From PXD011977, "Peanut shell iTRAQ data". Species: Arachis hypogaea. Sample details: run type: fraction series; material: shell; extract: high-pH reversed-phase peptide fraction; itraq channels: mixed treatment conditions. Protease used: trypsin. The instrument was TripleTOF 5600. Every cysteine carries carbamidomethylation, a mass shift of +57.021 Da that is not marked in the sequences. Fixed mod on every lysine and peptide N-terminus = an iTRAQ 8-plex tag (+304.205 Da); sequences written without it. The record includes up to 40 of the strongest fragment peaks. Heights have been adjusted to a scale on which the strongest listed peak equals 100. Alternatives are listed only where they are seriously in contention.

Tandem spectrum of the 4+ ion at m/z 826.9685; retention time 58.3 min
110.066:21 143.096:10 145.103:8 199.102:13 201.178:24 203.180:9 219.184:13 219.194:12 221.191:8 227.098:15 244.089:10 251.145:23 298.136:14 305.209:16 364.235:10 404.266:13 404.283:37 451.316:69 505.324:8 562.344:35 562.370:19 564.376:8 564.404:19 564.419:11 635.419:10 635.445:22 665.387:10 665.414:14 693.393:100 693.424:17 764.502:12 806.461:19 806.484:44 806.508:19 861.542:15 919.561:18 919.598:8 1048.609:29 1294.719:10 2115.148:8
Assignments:
451.316  y1 +K
564.404  y2 +L
635.445  y3 +A
861.542  y5 +PE
404.283  b1 +V
505.324  b2 +T
562.344  b3 +G
693.393  b4 +M
806.484  b5 +L
919.561  b6 +L
1048.609  b7 +E
2115.148  b16
364.235  int LHL
Leading candidate: VTGMLLEMDQTEVLHLLESPEALK
Conf.: firm, 99%
Other possibilities: none close
PTMs: only the fixed ones | Formula: C132[13C]14H246N34[15N]2O45S2 | Monoisotopic mass: 3303.7920 Da | Error: +16.0 ppm | Explained intensity: 53% | Bonds covered: 12 of 23 | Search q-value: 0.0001 | Protein: Polyadenylate-binding protein (Ahy_B10g103251, A0A444X3D0) | Position in protein: 592-615 | Taxon: Arachis hypogaea | Stretches of unproven order: M8-L16, L17-S19, P20-E21